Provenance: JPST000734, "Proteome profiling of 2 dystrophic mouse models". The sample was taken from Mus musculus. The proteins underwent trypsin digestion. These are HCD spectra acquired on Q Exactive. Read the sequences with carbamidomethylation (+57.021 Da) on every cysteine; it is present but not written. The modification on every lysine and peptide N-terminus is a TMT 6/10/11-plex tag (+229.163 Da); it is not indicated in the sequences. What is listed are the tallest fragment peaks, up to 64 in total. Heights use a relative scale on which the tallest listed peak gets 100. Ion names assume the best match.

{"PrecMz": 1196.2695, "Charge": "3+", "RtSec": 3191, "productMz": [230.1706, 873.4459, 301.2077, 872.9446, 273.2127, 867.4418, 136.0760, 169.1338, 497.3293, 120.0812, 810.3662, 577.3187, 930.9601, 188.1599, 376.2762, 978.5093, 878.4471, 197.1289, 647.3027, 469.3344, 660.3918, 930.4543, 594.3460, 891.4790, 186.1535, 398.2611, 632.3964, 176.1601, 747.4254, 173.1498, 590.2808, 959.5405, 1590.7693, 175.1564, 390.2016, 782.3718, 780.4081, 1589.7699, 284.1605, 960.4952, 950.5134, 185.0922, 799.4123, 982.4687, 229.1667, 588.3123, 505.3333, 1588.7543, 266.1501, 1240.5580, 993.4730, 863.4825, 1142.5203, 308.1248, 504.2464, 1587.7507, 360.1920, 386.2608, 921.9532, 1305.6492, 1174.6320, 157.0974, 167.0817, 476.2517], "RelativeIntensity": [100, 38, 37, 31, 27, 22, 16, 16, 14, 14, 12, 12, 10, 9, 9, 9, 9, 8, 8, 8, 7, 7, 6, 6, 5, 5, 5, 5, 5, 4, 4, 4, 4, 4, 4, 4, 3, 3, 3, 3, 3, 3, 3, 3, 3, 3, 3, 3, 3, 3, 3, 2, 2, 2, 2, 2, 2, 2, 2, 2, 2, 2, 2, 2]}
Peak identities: 376.28 y1 | 594.35 y2 | 780.41 y4 | 867.44 y5 | 982.47 y6 | 1240.56 y8 | 799.41 y9²⁺ | 872.94 y10²⁺ | 930.45 y11²⁺ | 301.21 b1 | 398.26 b2 | 497.33 b3 | 660.39 b4 | 747.43 b5 | 891.48 b7 | 978.51 b8 | 1174.63 b10 | 577.32 y2-NH3 | 921.95 y11-NH3²⁺ | 960.50 b8-H2O | 273.21 a1 | 469.33 a3 | 632.40 a4 | 863.48 a7 | 950.51 a8 | 157.10 internal-SP-CO | 167.08 internal-SP-H2O | 169.13 internal-PV-CO | 185.09 internal-SP | 197.13 internal-PV | 266.15 internal-SPV-H2O | 284.16 internal-SPV | 308.12 internal-YSG | 360.19 internal-PVY | 504.25 internal-PVYSG | 505.33 internal-FK | 120.08 F immonium | 136.08 Y immonium | 230.17 whole tag | 873.45 y10²⁺ 13C | 930.96 y11²⁺ 13C
Sequence: APVYSGSSPVSGYFVDFKEEDSGEW(+31.99)K [0.90]
Modifications: dioxidation on W25 | Elemental formula: C155[13C]12H243N32[15N]3O52 | Theoretical neutral mass: 3585.7760 Da | Intensity explained: 82% | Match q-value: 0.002 | Protein match: Myomesin 2 (Myom2, Q14BI5) | Position in protein: 835-860 | Species: Mus musculus | Neutral mass: 3585.787 Da | Residues the ladder does not order: G6-S7, P9-V10, S11-V15, G23-E24